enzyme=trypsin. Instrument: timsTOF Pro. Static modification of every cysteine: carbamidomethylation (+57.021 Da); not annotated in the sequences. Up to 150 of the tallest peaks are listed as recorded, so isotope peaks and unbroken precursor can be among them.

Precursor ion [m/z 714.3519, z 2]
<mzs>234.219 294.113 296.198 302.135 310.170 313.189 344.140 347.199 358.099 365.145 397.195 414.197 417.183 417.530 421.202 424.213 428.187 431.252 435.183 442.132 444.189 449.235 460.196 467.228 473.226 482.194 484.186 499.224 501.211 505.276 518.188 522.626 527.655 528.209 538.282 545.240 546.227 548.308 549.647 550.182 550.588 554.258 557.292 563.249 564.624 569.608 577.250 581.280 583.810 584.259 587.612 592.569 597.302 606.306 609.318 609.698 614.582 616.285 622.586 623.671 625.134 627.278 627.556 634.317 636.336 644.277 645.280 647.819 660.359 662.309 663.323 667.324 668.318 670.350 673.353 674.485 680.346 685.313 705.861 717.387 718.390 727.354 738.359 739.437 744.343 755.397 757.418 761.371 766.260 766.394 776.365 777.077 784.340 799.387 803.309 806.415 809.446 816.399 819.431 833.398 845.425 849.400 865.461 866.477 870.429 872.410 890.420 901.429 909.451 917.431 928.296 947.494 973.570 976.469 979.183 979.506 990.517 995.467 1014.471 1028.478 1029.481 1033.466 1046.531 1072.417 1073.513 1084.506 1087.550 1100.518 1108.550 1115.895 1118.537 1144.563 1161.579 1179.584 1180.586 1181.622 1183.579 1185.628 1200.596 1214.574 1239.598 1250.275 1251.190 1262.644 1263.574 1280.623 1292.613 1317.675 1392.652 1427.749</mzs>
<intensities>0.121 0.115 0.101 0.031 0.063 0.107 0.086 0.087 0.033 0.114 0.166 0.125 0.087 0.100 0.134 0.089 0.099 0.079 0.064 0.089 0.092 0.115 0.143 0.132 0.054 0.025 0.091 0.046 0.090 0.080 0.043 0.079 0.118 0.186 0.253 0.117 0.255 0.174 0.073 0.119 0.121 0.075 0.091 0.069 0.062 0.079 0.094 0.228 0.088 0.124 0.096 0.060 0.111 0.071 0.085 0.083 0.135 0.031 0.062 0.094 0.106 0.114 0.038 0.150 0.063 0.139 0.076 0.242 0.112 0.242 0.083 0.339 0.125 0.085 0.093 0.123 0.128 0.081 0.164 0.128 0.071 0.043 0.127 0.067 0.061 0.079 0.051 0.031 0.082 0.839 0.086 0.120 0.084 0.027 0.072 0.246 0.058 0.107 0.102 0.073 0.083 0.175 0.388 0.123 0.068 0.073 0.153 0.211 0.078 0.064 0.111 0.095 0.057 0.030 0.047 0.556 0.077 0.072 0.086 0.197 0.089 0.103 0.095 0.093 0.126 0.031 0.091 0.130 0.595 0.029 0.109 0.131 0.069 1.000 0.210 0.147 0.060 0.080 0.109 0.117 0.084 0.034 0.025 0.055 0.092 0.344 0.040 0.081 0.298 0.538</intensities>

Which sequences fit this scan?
{"FTAENVVEIDYK": 0.99}

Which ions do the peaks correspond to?
302.135 = int TAE, 310.170 = y2, 414.197 = int AENV, 538.282 = y4, 545.240 = b5-18, 563.249 = b5, 581.280 = y10-18^2, 634.317 = a6, 662.309 = b6, 667.324 = y5, 744.343 = b7-17, 761.371 = b7, 766.394 = y6, 865.461 = y7, 872.410 = b8-18, 890.420 = b8, 979.506 = y8, 1100.518 = b10-18, 1108.550 = y9, 1118.537 = b10, 1161.579 = y10-18, 1179.584 = y10, 1180.586 = y10 iso1, 1263.574 = b11-18, 1280.623 = y11